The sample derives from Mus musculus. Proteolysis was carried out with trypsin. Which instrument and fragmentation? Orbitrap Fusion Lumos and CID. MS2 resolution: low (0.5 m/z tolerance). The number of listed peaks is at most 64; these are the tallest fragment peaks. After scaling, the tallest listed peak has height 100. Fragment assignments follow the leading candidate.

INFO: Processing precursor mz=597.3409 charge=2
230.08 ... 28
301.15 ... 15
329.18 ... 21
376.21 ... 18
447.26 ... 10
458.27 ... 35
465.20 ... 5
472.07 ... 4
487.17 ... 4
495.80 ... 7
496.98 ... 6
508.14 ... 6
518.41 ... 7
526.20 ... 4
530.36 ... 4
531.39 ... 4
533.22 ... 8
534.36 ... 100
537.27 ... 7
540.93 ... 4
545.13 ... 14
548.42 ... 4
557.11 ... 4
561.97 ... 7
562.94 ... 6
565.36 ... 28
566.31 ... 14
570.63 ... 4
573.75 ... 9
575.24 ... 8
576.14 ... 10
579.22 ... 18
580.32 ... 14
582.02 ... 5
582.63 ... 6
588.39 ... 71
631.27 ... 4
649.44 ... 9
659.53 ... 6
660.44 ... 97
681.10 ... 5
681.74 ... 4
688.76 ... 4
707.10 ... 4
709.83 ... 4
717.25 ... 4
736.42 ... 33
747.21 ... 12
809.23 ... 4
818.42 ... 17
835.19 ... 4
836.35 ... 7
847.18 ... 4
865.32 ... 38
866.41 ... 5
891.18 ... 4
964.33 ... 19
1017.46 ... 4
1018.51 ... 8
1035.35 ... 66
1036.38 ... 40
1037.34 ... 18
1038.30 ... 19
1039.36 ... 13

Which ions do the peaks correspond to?
376.21 (y(1)), 447.26 (y(2)), 534.36 (y(3)), 649.44 (y(4)), 736.42 (y(5)), 865.32 (y(6)), 329.18 (b(1)), 458.27 (b(2)), 545.13 (b(3)), 660.44 (b(4)), 747.21 (b(5)), 818.42 (b(6)), 631.27 (y(4)-18), 301.15 (a(1)), 588.39 (precursor-18(2+)), 866.41 (y(6) isotope)

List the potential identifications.
[TMT6plex]-VESDSAK[TMT6plex] (confidence 0.99)

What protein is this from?
Protein disulfide-isomerase (P4hb, P09103), residues 166 to 172.